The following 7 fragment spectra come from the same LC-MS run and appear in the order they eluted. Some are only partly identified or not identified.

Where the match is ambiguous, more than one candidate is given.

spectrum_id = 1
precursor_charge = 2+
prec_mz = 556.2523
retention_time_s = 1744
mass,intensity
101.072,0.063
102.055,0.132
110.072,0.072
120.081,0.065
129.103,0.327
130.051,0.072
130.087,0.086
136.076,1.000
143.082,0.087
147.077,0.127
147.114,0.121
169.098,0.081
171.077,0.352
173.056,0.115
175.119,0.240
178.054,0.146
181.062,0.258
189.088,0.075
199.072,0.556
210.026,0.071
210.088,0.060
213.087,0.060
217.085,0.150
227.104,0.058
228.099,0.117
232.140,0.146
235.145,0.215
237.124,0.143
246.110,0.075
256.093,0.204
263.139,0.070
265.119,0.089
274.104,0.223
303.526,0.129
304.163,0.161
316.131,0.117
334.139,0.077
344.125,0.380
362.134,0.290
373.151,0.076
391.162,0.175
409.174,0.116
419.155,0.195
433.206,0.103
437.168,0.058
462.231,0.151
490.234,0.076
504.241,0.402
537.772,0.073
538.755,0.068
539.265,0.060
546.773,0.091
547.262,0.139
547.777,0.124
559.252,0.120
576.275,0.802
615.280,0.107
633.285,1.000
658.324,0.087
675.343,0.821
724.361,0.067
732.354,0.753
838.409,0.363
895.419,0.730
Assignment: [+42.0106]-SSYVEAEER (confidence 0.85)
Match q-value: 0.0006
Identified fragments:
- y(5), 633.285
- imm(Y), 136.076
- y(6), 732.354
- y(7), 895.419
- b(2)-H2O, 199.072
- y(4), 504.241
- b(3)-H2O, 362.134
- y(1), 175.119
- internal YV-CO, 235.145
- y(2), 304.163
- b(2), 217.085
- a(1), 102.055
- y(5)-H2O, 615.280
- y(3), 433.206
- a(2), 189.088
- b(1), 130.051
- internal YV, 263.139

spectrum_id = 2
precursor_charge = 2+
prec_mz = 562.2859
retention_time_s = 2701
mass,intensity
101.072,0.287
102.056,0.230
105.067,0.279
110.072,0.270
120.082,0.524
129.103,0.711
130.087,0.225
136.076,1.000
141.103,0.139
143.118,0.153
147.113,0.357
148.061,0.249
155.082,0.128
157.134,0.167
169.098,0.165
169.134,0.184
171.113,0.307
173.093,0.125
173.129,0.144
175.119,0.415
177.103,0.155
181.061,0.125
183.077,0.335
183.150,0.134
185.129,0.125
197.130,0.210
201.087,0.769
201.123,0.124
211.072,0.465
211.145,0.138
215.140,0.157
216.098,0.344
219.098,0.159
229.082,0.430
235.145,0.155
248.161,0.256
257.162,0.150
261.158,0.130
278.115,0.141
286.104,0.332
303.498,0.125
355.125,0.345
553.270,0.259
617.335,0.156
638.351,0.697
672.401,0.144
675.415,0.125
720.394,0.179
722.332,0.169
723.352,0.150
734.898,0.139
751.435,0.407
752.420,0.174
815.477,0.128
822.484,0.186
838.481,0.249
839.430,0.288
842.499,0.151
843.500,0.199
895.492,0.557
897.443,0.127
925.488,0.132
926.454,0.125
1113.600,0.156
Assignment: [+42.0106]-DAGSLGGYITK (confidence 0.75)
Identified fragments:
- imm(Y), 136.076
- a(2), 201.087
- y(1)-H2O, 129.103
- y(6), 638.351
- y(9), 895.492
- b(2)-H2O, 211.072
- b(2), 229.082
- y(7), 751.435
- y(1), 147.113
- b(4)-H2O, 355.125
- internal AGS, 216.098
- b(3), 286.104
- y(2), 248.161
- y(1)-NH3, 130.087
- internal GGY, 278.115

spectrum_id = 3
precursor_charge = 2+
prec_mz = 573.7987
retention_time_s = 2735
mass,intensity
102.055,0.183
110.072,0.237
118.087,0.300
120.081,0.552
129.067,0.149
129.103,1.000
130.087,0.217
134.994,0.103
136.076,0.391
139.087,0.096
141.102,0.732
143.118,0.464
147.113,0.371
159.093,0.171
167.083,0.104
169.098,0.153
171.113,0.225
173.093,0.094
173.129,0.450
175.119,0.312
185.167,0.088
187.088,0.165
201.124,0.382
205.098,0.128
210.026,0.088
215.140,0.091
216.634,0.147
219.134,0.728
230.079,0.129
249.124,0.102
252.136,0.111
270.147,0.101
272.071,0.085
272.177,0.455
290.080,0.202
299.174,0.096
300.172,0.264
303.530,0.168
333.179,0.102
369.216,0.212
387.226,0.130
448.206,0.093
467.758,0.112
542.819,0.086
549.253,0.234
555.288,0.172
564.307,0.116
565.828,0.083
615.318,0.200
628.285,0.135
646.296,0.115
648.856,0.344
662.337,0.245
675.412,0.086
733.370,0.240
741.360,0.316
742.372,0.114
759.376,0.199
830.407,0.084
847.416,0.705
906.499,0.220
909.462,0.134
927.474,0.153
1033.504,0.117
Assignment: EC[+57.0215]LKDLPATV selected as M+1 (confidence 0.99)
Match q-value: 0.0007
Identified fragments:
- y(2), 219.134
- y(2)-H2O, 201.124
- b(6)-H2O, 741.360
- y(1), 118.087
- y(4)-H2O, 369.216
- b(2), 290.080
- b(6), 759.376
- a(1), 102.055
- b(8), 927.474
- b(5)-H2O, 628.285
- b(8)-H2O, 909.462
- y(4), 387.226
- parent-H2O^2, 564.307
- b(5), 646.296
- internal PAT-H2O, 252.136
- internal PAT, 270.147
- b(2)-H2O, 272.071

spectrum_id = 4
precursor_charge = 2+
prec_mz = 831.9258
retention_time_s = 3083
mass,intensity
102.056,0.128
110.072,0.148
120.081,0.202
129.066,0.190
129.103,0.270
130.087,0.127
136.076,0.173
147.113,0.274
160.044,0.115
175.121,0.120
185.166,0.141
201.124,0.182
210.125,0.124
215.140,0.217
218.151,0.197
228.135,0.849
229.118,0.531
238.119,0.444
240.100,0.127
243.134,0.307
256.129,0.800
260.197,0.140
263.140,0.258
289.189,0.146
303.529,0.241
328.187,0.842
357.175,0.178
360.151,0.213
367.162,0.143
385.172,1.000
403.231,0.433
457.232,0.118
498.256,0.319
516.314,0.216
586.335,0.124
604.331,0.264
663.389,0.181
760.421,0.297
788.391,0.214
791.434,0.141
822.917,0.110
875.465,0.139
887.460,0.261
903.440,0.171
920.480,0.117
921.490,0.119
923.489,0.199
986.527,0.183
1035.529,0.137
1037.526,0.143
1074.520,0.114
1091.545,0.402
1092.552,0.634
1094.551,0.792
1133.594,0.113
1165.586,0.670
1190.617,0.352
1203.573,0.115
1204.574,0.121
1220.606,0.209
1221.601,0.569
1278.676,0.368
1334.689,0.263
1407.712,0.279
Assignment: [+42.0106]-NVELAGNYGVSAADLK (confidence 0.80)
Identified fragments:
- b(3), 385.172
- a(2), 228.135
- b(2), 256.129
- y(11), 1094.551
- y(12), 1165.586
- internal VE, 229.118
- b(2)-H2O, 238.119
- y(13), 1278.676
- b(4), 498.256
- internal EL, 243.134
- y(8), 760.421
- y(14), 1407.712
- y(1), 147.113
- y(1)-H2O, 129.103
- y(6), 604.331
- internal EL-CO, 215.140
- y(9), 923.489
- a(1), 129.066
- internal VE-CO, 201.124
- a(3), 357.175
- imm(Y), 136.076
- b(3)-H2O, 367.162
- y(10), 1037.526
- y(2), 260.197
- imm(E), 102.056
- y(1)-NH3, 130.087
- parent-H2O^2, 822.917

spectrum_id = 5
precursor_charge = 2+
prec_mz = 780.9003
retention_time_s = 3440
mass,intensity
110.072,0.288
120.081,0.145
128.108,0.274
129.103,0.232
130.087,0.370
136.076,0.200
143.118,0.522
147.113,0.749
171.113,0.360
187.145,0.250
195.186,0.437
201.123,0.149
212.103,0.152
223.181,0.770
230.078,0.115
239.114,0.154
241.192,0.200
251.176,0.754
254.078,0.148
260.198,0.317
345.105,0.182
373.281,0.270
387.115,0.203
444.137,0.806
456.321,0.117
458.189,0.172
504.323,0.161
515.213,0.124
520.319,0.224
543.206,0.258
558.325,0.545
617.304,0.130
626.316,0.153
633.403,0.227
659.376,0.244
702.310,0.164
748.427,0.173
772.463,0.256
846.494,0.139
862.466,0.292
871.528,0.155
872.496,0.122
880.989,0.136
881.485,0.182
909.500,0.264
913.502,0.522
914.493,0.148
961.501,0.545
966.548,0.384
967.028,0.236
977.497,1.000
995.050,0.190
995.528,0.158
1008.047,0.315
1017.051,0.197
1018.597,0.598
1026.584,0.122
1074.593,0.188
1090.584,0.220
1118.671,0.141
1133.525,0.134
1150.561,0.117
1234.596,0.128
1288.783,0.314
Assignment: [+42.0106]-NDDGVFVLTPSLNK (confidence 0.60)
Identified fragments:
- b(4), 444.137
- y(1), 147.113
- y(9), 1018.597
- y(5), 558.325
- y(1)-NH3, 130.087
- b(5), 543.206
- y(7), 772.463
- y(6), 659.376
- y(1)-H2O, 129.103
- b(3), 387.115
- y(8), 871.528
- b(2)-H2O, 254.078
- imm(F), 120.081
- a(5), 515.213

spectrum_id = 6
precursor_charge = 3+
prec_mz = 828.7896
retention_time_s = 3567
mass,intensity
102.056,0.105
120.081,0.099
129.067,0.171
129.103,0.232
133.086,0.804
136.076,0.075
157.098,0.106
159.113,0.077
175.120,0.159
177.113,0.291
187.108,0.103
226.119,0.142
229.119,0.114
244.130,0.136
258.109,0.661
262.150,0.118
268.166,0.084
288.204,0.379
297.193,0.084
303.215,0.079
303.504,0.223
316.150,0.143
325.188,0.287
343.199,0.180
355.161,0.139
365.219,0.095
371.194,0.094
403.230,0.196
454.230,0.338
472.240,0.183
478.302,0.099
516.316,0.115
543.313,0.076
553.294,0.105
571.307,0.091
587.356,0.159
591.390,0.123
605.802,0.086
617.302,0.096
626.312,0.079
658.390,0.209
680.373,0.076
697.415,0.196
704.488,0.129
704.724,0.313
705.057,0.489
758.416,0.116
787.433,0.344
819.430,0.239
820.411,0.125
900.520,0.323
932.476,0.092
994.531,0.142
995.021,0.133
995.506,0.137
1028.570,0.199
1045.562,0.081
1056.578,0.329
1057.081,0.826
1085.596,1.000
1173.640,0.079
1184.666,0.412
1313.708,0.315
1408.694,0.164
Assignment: LSGKN[+0.9840]AQKGVSVEVGQLEAAIDLR selected as M+1 (confidence 0.65) or LSGKNAQ[+0.9840]KGVSVEVGQLEAAIDLR selected as M+1 (confidence 0.15) or LSGKNAQKGVSVEVGQLEAAIDLR selected as M+2 (confidence 0.05)
The 1 Da shift has two readings: isotope or deamidation.
Identified fragments for the first candidate:
- y(10), 1085.596
- y(11), 1184.666
- y(2), 288.204
- y(7), 787.433
- y(8), 900.520
- y(12), 1313.708
- y(6), 658.390
- y(9), 1028.570
- y(3), 403.230
- internal GVSV, 343.199
- y(1), 175.120
- y(5), 587.356
- internal SVE, 316.150
- internal GVS-H2O, 226.119
- internal GVS, 244.130
- y(4), 516.316
- imm(E), 102.056
- internal QLE, 371.194

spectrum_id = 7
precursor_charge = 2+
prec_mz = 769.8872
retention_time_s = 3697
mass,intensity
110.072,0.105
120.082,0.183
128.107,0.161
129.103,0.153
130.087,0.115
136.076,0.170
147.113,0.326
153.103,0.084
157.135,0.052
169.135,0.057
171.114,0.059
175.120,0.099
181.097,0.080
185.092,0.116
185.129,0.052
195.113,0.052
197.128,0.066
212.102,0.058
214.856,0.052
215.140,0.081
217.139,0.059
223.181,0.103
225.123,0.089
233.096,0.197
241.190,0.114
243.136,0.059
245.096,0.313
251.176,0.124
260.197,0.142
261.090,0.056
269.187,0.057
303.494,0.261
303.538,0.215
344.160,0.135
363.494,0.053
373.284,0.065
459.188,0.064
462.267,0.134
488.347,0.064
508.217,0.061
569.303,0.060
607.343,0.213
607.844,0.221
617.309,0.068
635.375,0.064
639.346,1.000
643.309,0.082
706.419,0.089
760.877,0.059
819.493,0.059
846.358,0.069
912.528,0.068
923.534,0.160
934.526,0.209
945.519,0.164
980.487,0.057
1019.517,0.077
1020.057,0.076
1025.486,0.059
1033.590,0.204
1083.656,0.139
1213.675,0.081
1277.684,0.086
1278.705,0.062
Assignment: EMPM[+15.9949]VDLAFEVLK selected as M+1 (confidence 0.95)
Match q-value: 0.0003
Identified fragments:
- y(11)^2, 639.346
- y(1), 147.113
- y(11)-CH4SO^2 isotope, 607.844
- y(11)-CH4SO^2, 607.343
- y(8), 934.526
- y(9), 1033.590
- a(2), 233.096
- imm(F), 120.082
- y(1)-H2O, 129.103
- y(2), 260.197
- y(1)-NH3, 130.087
- y(6), 706.419
- y(11), 1277.684
- internal PM[+15.9949]VDLA, 643.309
- internal PM[+15.9949]VD, 459.188
- y(5), 635.375
- parent-NH3^2, 760.877
- y(7), 819.493
- b(2), 261.090

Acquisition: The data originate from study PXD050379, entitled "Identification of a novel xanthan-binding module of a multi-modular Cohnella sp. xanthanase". Origin (species): Cohnella sp. Conditions of this sample: strain: 56 VKM B-36720; genome: JAZDQE000000000; material: culture supernatant (secretome); extract: in-gel tryptic digest. The protease here was trypsin. Fragment spectra were generated by HCD and measured on Q Exactive HF.